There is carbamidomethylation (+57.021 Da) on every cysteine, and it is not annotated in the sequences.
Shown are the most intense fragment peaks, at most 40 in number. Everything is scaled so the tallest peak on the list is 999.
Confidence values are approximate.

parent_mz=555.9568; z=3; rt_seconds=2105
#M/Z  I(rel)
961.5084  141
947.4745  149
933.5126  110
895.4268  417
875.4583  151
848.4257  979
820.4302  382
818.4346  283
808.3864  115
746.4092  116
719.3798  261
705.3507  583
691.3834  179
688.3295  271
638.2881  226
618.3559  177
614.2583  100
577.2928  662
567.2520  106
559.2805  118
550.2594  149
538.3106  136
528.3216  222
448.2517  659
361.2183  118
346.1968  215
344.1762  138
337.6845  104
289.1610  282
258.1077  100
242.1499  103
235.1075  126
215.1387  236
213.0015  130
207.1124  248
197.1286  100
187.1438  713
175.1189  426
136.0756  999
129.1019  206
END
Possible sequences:
1. LRANTYELQESSVR	near certain, 99%
Elemental formula: C70H116N22O25
Precursor error: +0.2 ppm
Matched intensity: 62%
Protein match: Septin (DPMN_159526, A0A9D4IMX2)
Residues: 103-116
Species: Dreissena polymorpha
Residues the ladder does not order: L1-Y6, S12-V13
Peak labels: y1+ (175.1189); y3+ (361.2183); y4+ (448.2517); y5+ (577.2928); y6+ (705.3507); y7+ (818.4346); y8+ (947.4745); b6+ (719.3798); b7+ (848.4257); b8+ (961.5084); y5-H2O+ (559.2805); y6-NH3+ (688.3295); y6-H2O++ (344.1762); b5-H2O+ (538.3106); a6+ (691.3834); a7+ (820.4302); a8+ (933.5126); LQ internal (242.1499); QE internal (258.1077); imm Y (136.0756)

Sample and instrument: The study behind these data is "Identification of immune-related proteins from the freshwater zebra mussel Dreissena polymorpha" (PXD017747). In terms of species, the sample is from Dreissena polymorpha. The proteins had been digested by trypsin. Mass spectrometer: Q Exactive HF.